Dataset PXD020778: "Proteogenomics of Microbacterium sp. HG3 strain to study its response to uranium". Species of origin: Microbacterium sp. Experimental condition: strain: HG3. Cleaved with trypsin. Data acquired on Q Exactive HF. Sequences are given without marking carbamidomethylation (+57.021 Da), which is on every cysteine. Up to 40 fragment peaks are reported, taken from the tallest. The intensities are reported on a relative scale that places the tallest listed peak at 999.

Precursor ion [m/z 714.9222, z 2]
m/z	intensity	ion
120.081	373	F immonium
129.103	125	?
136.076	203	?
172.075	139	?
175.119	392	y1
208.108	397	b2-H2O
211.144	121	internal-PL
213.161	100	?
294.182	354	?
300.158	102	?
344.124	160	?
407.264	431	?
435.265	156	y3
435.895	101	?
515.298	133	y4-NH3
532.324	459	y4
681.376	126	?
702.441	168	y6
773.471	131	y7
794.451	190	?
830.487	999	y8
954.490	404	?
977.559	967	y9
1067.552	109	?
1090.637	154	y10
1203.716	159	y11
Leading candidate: QPLLFGAGIPLFR 0.99
Modified residues: none | Elemental formula: C70H109N17O15 | Theoretical neutral mass: 1427.8289 Da | Matched intensity: 64% | Bonds covered: 9 of 12 | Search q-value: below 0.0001 | Precursor neutral mass: 1427.830 Da | Residues the ladder does not order: Q1-P2, G8-I9, L11-F12